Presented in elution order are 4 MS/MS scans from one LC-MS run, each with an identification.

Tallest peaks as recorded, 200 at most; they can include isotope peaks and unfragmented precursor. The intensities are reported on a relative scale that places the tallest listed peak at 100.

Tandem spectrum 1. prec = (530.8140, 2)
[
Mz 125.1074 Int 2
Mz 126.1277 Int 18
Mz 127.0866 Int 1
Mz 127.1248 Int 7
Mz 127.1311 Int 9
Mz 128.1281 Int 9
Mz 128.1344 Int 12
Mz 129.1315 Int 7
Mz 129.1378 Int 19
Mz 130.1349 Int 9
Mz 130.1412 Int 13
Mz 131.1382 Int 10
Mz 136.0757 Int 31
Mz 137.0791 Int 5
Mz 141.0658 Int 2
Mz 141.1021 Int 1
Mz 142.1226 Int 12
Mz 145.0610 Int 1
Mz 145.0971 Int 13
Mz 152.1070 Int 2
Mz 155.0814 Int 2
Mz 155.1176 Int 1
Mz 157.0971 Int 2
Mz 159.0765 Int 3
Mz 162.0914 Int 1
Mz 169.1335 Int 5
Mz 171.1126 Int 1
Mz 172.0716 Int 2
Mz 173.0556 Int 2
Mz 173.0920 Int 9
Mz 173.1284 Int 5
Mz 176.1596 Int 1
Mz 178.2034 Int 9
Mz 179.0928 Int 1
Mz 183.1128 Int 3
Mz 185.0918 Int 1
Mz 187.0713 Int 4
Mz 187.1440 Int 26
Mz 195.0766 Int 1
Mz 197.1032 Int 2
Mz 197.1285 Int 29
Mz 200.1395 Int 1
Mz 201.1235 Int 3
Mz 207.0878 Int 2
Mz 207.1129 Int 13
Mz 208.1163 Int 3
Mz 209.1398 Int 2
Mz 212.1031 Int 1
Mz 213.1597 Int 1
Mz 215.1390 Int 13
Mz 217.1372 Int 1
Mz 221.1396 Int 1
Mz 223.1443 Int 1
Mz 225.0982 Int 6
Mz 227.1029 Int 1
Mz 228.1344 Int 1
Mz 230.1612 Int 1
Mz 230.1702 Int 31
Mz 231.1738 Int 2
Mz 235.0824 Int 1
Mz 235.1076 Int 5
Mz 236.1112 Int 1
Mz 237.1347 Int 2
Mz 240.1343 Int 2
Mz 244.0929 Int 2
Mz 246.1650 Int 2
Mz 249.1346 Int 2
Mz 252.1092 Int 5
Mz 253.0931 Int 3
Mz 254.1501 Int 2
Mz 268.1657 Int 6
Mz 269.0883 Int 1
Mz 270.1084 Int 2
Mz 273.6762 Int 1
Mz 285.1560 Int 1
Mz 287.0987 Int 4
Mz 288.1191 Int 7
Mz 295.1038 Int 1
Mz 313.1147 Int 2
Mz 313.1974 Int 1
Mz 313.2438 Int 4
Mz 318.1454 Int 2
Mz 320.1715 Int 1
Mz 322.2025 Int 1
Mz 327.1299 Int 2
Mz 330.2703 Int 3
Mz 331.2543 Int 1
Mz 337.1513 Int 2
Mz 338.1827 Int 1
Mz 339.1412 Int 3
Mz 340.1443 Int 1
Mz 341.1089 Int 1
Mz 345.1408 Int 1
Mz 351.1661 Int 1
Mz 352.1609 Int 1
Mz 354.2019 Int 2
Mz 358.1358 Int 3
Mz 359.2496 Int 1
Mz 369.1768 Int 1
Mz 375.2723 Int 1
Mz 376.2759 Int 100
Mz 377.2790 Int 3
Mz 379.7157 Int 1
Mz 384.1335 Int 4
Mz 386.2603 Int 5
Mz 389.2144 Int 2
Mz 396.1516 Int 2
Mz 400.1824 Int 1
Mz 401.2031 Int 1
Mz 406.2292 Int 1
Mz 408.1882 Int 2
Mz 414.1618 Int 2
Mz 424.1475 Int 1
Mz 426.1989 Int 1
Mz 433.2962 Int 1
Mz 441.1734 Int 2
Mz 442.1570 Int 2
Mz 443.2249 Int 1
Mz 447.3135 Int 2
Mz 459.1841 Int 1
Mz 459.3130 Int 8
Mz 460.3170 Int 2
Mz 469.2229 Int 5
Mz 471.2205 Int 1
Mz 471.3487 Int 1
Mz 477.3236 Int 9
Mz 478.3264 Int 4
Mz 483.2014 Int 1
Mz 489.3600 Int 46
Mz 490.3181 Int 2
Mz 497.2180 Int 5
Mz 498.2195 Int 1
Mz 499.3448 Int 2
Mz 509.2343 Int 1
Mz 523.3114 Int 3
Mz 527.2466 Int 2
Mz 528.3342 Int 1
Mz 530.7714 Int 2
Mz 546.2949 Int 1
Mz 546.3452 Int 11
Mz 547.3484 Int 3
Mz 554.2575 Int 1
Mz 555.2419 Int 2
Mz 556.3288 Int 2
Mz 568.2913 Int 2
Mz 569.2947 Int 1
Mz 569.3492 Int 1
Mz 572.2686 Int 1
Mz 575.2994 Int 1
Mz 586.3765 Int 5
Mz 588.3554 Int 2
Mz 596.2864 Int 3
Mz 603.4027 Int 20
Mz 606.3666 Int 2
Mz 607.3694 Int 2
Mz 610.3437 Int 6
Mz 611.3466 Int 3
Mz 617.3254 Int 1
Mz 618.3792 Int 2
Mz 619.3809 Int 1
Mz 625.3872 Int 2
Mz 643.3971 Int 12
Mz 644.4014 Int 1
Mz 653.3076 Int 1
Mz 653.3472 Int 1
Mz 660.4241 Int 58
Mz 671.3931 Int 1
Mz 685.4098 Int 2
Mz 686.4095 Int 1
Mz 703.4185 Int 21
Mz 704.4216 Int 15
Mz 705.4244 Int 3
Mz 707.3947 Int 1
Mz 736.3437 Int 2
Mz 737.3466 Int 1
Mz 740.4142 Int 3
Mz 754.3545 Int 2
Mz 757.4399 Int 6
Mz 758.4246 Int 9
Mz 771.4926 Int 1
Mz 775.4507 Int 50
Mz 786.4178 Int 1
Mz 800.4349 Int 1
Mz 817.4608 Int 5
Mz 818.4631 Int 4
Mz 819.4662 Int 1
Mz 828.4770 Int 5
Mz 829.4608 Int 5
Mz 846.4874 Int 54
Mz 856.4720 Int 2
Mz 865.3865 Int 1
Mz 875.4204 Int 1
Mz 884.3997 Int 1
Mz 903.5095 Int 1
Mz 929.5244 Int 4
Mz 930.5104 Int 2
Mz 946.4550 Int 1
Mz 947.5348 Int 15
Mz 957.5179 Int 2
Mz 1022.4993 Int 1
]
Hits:
1. ITADGNLK(tmt) (high, 99%)
Elemental formula: C43[13C]4H82N11[15N]O15
Neutral mass: 1059.613 Da
Fragment annotation: 126.1277 (reporter ion), 127.1248 (reporter ion), 127.1311 (reporter ion), 128.1281 (reporter ion), 128.1344 (reporter ion), 129.1315 (reporter ion), 129.1378 (reporter ion), 130.1349 (reporter ion), 130.1412 (reporter ion), 131.1382 (reporter ion), 145.0610 (internal DG-CO), 145.0971 (internal TA-CO), 155.0814 (internal TA-H2O), 159.0765 (internal AD-CO), 172.0716 (internal GN), 173.0556 (internal DG), 173.0920 (internal TA), 187.0713 (internal AD), 187.1440 (a2), 197.1285 (b2-H2O), 200.1395 (internal NL-CO), 215.1390 (b2), 228.1344 (internal NL), 230.1702 (intact tag), 231.1738 (intact tag 13C), 244.0929 (internal ADG), 268.1657 (b3-H2O), 270.1084 (internal TAD-H2O), 285.1560 (internal GNL), 287.0987 (internal DGN), 288.1191 (internal TAD), 322.2025 (y4-NH3++), 345.1408 (internal TADG), 358.1358 (internal ADGN), 359.2496 (y1-NH3), 376.2759 (y1), 377.2790 (y1 13C), 379.7157 (y5-NH3++), 400.1824 (internal DGNL), 401.2031 (b4), 471.3487 (y2-H2O), 489.3600 (y2), 554.2575 (b6-H2O), 555.2419 (b6-NH3), 572.2686 (b6), 586.3765 (y3-NH3), 603.4027 (y3), 643.3971 (y4-NH3), 644.4014 (y4-NH3 13C), 660.4241 (y4), 757.4399 (y5-H2O), 758.4246 (y5-NH3), 775.4507 (y5), 828.4770 (y6-H2O), 829.4608 (y6-NH3), 846.4874 (y6), 929.5244 (y7-H2O), 930.5104 (y7-NH3), 947.5348 (y7)

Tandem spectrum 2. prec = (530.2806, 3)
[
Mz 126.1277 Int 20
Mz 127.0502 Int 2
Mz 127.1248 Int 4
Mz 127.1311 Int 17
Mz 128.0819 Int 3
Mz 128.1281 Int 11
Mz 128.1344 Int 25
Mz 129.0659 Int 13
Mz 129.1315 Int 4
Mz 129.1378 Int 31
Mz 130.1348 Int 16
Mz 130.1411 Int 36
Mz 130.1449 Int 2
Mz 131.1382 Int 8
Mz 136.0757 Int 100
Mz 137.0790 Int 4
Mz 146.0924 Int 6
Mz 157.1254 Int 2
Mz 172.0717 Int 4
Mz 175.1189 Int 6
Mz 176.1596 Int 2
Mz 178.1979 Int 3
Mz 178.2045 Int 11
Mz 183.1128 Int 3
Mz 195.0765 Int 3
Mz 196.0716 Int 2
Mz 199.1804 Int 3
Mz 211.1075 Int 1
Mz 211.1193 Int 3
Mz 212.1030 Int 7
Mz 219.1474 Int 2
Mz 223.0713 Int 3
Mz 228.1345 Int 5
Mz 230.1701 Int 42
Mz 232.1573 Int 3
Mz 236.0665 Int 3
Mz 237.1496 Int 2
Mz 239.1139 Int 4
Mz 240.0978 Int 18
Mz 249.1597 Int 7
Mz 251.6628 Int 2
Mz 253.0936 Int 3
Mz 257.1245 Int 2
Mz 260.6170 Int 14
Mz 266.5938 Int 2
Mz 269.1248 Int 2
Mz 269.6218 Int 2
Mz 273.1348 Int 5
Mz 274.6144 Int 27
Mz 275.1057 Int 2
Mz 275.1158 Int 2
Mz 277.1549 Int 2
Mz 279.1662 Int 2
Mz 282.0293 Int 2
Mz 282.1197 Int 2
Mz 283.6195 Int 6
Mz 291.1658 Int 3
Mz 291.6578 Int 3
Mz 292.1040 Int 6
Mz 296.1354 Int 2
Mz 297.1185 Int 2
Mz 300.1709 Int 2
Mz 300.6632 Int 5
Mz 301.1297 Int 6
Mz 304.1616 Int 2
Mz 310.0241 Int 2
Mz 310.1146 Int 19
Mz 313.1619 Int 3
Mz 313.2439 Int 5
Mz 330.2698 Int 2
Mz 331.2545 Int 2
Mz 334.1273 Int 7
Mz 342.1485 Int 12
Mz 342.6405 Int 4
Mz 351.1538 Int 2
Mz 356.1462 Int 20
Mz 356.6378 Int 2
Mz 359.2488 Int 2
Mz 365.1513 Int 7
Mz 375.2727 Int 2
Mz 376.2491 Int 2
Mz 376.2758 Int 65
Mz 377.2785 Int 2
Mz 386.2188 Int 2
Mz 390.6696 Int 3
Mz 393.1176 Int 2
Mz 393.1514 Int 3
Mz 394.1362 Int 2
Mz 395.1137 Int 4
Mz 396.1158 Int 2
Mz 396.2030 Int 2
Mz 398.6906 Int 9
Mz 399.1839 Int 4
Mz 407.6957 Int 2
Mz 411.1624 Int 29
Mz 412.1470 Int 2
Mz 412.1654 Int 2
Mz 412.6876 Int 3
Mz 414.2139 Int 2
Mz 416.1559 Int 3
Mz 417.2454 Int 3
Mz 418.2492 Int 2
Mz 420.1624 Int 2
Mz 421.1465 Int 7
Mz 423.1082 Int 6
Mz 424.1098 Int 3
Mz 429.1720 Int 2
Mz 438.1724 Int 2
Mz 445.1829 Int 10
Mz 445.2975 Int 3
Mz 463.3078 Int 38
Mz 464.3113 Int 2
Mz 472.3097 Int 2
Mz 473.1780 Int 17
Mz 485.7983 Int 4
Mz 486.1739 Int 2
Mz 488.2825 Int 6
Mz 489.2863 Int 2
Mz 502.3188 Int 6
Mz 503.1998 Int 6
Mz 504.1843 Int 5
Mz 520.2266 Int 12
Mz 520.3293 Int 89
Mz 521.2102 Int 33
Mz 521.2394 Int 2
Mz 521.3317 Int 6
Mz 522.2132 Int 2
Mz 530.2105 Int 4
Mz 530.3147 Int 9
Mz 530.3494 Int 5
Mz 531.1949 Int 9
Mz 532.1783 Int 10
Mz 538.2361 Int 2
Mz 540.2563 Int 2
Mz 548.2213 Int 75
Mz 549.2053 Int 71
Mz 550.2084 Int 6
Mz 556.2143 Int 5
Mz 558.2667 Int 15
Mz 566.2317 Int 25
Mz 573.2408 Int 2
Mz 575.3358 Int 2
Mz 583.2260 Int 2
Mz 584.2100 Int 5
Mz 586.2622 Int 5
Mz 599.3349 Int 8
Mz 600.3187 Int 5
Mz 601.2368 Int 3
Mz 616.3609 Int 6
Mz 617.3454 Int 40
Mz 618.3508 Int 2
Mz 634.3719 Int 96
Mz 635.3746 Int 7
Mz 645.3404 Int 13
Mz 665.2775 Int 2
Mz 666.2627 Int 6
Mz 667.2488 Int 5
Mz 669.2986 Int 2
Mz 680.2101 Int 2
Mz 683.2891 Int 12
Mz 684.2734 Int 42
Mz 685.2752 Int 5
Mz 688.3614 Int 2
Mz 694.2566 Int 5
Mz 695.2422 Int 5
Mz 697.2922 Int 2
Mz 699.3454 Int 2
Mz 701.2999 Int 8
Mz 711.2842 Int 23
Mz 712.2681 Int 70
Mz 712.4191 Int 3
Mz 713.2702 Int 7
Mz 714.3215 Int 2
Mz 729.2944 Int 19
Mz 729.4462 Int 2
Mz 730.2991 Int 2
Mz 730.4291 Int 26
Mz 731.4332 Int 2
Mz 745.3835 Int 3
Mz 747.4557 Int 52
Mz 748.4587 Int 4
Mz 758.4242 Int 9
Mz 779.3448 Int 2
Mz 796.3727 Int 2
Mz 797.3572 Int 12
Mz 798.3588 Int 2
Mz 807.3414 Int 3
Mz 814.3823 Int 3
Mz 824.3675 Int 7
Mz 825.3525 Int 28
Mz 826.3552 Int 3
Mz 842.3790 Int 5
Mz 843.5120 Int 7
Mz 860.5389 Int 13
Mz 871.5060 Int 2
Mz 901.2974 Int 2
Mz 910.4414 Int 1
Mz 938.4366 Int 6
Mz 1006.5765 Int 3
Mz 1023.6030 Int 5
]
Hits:
1. QQGDHYILNGSK(tmt) (high, 99%)
Elemental formula: C66[13C]4H110N19[15N]O22
Neutral mass: 1587.820 Da
Fragment annotation: 126.1277 (reporter ion), 127.1248 (reporter ion), 127.1311 (reporter ion), 128.1281 (reporter ion), 128.1344 (reporter ion), 129.1315 (reporter ion), 129.1378 (reporter ion), 130.1348 (reporter ion), 130.1411 (reporter ion), 130.1449 (reporter ion), 131.1382 (reporter ion), 136.0757 (immonium Y), 137.0790 (immonium Y 13C), 172.0717 (internal NG), 228.1345 (internal LN), 230.1701 (intact tag), 232.1573 (y2++), 239.1139 (b2-H2O), 240.0978 (b2-NH3), 249.1597 (internal YI-CO), 251.6628 (y3-H2O++), 253.0936 (internal DH), 257.1245 (b2), 273.1348 (internal HY-CO), 274.6144 (b5-H2O++), 275.1057 (b5-NH3++), 275.1158 (b5-H2O++ 13C), 277.1549 (internal YI), 283.6195 (b5++), 296.1354 (b3-H2O), 297.1185 (b3-NH3), 301.1297 (internal HY), 310.1146 (internal GDH), 356.1462 (b6-H2O++), 356.6378 (b6-NH3++), 359.2488 (y1-NH3), 365.1513 (b6++), 376.2758 (y1), 377.2785 (y1 13C), 411.1624 (b4-H2O), 412.1470 (b4-NH3), 412.1654 (b4-H2O 13C), 412.6876 (b7-H2O++), 414.2139 (internal HYI), 416.1559 (internal DHY), 429.1720 (b4), 438.1724 (internal QGDH), 445.2975 (y2-H2O), 463.3078 (y2), 464.3113 (y2 13C), 473.1780 (internal GDHY), 502.3188 (y3-H2O), 520.3293 (y3), 521.3317 (y3 13C), 538.2361 (a5), 548.2213 (b5-H2O), 549.2053 (b5-NH3), 550.2084 (b5-NH3 13C), 566.2317 (b5), 616.3609 (y4-H2O), 617.3454 (y4-NH3), 618.3508 (y4-NH3 13C), 634.3719 (y4), 635.3746 (y4 13C), 701.2999 (a6), 711.2842 (b6-H2O), 712.2681 (b6-NH3), 713.2702 (b6-NH3 13C), 729.2944 (b6), 729.4462 (y5-H2O), 730.2991 (b6 13C), 730.4291 (y5-NH3), 731.4332 (y5-NH3 13C), 747.4557 (y5), 748.4587 (y5 13C), 814.3823 (a7), 824.3675 (b7-H2O), 825.3525 (b7-NH3), 826.3552 (b7-NH3 13C), 842.3790 (b7), 843.5120 (y6-NH3), 860.5389 (y6), 938.4366 (b8-NH3), 1006.5765 (y7-NH3), 1023.6030 (y7)

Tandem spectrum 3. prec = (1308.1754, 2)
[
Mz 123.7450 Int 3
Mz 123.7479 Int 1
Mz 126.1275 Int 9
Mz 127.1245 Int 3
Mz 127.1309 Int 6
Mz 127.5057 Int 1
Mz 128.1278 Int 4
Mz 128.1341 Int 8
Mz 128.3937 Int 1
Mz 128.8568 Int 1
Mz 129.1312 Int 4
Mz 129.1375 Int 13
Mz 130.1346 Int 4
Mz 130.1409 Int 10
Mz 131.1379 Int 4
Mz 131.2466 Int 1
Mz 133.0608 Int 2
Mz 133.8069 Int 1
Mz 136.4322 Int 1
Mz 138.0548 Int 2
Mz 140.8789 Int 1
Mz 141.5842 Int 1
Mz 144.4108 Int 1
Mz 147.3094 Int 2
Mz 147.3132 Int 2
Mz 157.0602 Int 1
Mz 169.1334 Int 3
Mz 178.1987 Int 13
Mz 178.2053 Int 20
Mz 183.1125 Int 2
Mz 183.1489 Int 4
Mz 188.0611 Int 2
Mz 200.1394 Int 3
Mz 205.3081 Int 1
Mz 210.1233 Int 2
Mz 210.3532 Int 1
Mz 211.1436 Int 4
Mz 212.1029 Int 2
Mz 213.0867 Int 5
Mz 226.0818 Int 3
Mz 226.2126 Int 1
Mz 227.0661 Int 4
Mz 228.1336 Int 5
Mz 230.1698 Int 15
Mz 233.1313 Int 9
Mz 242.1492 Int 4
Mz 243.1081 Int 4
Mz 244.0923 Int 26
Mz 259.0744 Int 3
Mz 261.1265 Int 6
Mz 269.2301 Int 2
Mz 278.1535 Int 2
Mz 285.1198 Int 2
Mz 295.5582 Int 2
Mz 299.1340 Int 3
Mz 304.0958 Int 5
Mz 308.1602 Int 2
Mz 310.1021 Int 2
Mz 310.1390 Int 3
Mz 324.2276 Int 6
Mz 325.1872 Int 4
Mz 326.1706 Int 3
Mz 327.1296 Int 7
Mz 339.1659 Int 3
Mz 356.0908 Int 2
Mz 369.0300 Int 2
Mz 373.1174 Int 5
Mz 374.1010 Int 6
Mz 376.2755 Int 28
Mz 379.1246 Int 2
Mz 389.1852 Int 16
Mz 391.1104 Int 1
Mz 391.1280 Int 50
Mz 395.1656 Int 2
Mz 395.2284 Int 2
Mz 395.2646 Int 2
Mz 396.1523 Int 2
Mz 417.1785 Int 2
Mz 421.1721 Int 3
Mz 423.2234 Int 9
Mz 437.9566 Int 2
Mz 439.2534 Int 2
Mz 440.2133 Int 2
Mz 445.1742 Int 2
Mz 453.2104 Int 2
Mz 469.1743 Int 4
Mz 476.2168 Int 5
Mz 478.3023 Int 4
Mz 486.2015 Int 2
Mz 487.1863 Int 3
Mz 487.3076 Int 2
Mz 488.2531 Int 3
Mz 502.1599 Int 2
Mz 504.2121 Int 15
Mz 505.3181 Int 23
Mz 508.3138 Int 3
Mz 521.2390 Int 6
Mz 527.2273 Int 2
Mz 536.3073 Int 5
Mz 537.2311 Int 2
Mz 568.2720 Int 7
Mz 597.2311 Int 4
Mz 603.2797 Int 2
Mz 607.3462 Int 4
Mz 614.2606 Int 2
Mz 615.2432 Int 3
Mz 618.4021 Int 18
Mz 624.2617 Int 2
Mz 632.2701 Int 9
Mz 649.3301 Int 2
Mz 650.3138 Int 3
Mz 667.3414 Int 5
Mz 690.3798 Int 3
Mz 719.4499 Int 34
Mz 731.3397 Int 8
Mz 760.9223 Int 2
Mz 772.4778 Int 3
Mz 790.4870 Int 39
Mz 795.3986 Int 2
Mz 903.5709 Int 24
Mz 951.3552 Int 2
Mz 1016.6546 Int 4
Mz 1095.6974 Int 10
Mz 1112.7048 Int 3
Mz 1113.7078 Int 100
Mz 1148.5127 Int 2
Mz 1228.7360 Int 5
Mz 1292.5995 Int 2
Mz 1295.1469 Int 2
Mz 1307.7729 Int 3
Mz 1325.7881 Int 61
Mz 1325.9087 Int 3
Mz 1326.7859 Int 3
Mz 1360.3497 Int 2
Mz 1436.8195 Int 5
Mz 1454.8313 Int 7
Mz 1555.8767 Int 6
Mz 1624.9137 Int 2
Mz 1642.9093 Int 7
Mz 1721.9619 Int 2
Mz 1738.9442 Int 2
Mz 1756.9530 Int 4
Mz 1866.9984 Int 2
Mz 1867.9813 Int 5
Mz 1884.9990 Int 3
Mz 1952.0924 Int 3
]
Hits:
1. DQM(ox)LQVQNSTEPDPLLATLEK(tmt) (high, 99%)
Elemental formula: C109[13C]4H188N27[15N]O40S
Neutral mass: 2614.336 Da
Fragment annotation: 126.1275 (reporter ion), 127.1245 (reporter ion), 127.1309 (reporter ion), 128.1278 (reporter ion), 128.1341 (reporter ion), 129.1312 (reporter ion), 129.1375 (reporter ion), 130.1346 (reporter ion), 130.1409 (reporter ion), 131.1379 (reporter ion), 183.1489 (internal PL-CO), 200.1394 (internal QV-CO), 211.1436 (internal PL), 213.0867 (internal PD), 226.0818 (b2-H2O), 227.0661 (b2-NH3), 228.1336 (internal QV), 230.1698 (intact tag), 233.1313 (internal M(ox)L-CO), 242.1492 (internal LQ), 243.1081 (internal QN), 244.0923 (b2), 261.1265 (internal M(ox)L), 310.1390 (internal PDP), 324.2276 (internal PLL), 326.1706 (internal DPL), 327.1296 (b3-CH4SO), 373.1174 (b3-H2O), 374.1010 (b3-NH3), 376.2755 (y1), 389.1852 (internal QM(ox)L), 391.1280 (b3), 395.2646 (internal PLLA), 423.2234 (internal PDPL), 439.2534 (internal DPLL), 440.2133 (b4-CH4SO), 476.2168 (a4), 486.2015 (b4-H2O), 487.1863 (b4-NH3), 487.3076 (y2-H2O), 488.2531 (internal M(ox)LQV), 504.2121 (b4), 505.3181 (y2), 536.3073 (internal PDPLL), 568.2720 (b5-CH4SO), 607.3462 (internal PDPLLA), 614.2606 (b5-H2O), 615.2432 (b5-NH3), 618.4021 (y3), 632.2701 (b5), 667.3414 (b6-CH4SO), 719.4499 (y4), 731.3397 (b6), 772.4778 (y5-H2O), 790.4870 (y5), 795.3986 (b7-CH4SO), 903.5709 (y6), 1016.6546 (y7), 1095.6974 (y8-H2O), 1113.7078 (y8), 1228.7360 (y9), 1325.7881 (y10), 1326.7859 (y10 13C), 1436.8195 (y11-H2O), 1454.8313 (y11), 1555.8767 (y12), 1642.9093 (y13), 1738.9442 (y14-H2O), 1756.9530 (y14), 1866.9984 (y15-H2O), 1867.9813 (y15-NH3), 1884.9990 (y15)

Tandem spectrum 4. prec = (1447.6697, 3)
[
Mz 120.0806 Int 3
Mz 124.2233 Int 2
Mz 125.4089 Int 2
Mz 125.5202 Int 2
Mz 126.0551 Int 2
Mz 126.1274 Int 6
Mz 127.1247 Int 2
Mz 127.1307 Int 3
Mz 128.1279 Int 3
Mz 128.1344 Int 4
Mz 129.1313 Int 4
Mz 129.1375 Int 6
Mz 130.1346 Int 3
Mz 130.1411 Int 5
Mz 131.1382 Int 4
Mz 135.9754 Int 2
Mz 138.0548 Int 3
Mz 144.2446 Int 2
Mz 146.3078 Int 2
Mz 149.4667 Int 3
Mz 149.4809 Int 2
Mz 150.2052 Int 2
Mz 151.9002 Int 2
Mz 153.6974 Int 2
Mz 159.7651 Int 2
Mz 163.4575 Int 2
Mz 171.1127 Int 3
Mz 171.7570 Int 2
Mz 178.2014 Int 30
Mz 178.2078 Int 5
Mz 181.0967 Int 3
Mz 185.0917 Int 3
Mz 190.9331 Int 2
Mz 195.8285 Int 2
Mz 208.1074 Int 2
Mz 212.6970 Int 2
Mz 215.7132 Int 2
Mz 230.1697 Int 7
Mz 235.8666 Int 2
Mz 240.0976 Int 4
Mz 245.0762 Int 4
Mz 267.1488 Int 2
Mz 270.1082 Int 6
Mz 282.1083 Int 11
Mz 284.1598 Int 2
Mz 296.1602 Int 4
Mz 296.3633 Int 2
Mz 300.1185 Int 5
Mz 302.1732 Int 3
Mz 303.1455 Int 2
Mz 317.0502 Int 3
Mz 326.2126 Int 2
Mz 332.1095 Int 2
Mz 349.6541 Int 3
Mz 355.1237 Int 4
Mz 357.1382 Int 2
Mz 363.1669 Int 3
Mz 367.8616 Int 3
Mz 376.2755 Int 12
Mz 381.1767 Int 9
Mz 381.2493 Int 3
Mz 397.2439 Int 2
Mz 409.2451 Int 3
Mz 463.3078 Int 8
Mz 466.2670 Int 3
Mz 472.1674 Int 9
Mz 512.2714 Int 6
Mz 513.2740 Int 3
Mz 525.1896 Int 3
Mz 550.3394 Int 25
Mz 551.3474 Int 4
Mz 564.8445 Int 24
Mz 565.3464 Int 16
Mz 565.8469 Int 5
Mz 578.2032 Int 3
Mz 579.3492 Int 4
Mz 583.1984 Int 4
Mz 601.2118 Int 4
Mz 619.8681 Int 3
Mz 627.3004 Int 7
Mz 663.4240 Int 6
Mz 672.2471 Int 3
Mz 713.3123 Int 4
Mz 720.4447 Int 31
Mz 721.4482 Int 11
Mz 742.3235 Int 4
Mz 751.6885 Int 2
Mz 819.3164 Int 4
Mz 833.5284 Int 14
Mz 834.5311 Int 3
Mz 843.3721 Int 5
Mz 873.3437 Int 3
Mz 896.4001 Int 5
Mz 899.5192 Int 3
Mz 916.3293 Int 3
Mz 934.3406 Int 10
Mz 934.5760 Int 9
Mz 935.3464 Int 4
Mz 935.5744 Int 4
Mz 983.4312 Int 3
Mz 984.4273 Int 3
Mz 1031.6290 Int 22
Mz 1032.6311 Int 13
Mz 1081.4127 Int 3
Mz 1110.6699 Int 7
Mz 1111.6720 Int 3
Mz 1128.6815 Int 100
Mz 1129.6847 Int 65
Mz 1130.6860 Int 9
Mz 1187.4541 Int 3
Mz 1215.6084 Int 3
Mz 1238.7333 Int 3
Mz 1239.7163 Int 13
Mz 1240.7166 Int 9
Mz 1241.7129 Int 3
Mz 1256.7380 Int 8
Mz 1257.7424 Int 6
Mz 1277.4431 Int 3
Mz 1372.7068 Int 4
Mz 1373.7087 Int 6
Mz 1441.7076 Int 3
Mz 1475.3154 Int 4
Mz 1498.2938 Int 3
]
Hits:
1. DPSVLDDTASQPGDSDEAFDFFEQQDEVQPPTLGLSSK(tmt) (fairly high, 90%)
Elemental formula: C185[13C]4H283N44[15N]O72
Neutral mass: 4339.987 Da
Fragment annotation: 120.0806 (immonium F), 126.1274 (reporter ion), 127.1247 (reporter ion), 127.1307 (reporter ion), 128.1279 (reporter ion), 128.1344 (reporter ion), 129.1313 (reporter ion), 129.1375 (reporter ion), 130.1346 (reporter ion), 130.1411 (reporter ion), 131.1382 (reporter ion), 171.1127 (internal LG), 185.0917 (a2), 230.1697 (intact tag), 245.0762 (internal DE), 270.1082 (internal PGD), 282.1083 (b3-H2O), 284.1598 (internal PSV), 296.1602 (internal PPT), 300.1185 (b3), 332.1095 (internal DDT), 357.1382 (internal PGDS), 376.2755 (y1), 381.1767 (b4-H2O), 397.2439 (internal PSVL), 409.2451 (internal PPTL), 463.3078 (y2), 466.2670 (internal PPTLG), 472.1674 (internal PGDSD), 512.2714 (b5), 513.2740 (b5 13C), 550.3394 (y3), 551.3474 (y3 13C), 564.8445 (y9++), 565.3464 (y9++ 13C), 565.8469 (y9++ 13C2), 579.3492 (internal PPTLGL), 601.2118 (internal PGDSDE), 619.8681 (y10-H2O++), 627.3004 (b6), 663.4240 (y4), 720.4447 (y5), 721.4482 (y5 13C), 742.3235 (b7), 833.5284 (y6), 834.5311 (y6 13C), 843.3721 (b8), 896.4001 (b9-H2O), 934.5760 (y7), 935.5744 (y7 13C), 983.4312 (b10-H2O), 984.4273 (b10-H2O 13C), 1031.6290 (y8), 1032.6311 (y8 13C), 1110.6699 (y9-H2O), 1111.6720 (y9-H2O 13C), 1128.6815 (y9), 1129.6847 (y9 13C), 1130.6860 (y9 13C2), 1238.7333 (y10-H2O), 1239.7163 (y10-NH3), 1240.7166 (y10-NH3 13C), 1241.7129 (y10-NH3 13C2), 1256.7380 (y10), 1257.7424 (y10 13C)

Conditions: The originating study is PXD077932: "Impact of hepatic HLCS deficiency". The analysed material came from Mus musculus. The sample: run type: fraction series; material: liver; genotype: Hlcs floxed; time: 24 h fasted; tmt mix: eGFP-injected control and iCre-injected Hlcs liver knockout; fraction: 21. The digest was prepared with trypsin. Spectra from Orbitrap Fusion Lumos, fragmentation method HCD.